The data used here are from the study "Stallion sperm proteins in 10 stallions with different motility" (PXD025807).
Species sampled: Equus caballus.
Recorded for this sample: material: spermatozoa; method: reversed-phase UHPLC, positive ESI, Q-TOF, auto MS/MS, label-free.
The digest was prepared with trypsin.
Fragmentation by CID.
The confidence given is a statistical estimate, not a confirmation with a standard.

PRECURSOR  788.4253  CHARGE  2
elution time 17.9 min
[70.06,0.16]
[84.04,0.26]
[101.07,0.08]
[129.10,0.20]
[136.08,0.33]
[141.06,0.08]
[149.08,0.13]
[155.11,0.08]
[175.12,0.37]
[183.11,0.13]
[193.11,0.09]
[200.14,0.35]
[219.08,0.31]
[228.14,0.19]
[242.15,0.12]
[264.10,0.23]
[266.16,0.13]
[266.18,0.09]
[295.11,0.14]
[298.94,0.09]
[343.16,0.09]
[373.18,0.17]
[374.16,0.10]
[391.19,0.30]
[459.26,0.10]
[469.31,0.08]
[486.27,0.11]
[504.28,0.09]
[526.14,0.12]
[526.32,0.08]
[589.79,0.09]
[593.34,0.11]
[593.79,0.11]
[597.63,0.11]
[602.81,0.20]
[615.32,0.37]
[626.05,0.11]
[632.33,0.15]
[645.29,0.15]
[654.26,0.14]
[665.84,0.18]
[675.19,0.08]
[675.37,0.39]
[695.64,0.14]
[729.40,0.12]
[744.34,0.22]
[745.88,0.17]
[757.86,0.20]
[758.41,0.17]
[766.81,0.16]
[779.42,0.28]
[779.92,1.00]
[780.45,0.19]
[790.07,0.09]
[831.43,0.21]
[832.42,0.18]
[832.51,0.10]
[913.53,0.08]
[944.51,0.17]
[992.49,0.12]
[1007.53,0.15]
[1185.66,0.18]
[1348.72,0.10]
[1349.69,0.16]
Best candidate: QVYIQLANDDKIR - 99%
Molecular formula: C69H114N20O22 | Share of listed intensity explained: 44% | Cleavages seen: 6 of 12 | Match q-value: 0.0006 | Measured neutral mass: 1574.836 Da | Order not shown by the fragments: Q1-V2, A7-I12
What each peak is: 84.04 Q-NH3 immonium, 101.07 a1, 136.08 Y immonium, 175.12 y1, 200.14 a2, 228.14 b2, 242.15 internal IQ, 373.18 b3-H2O, 391.19 b3, 486.27 b4-H2O, 504.28 b4, 593.34 y10(2+), 615.32 b5-NH3, 632.33 b5, 779.42 prec-H2O(2+), 779.92 prec-NH3(2+), 831.43 y7, 944.51 y8, 1185.66 y10, 1348.72 y11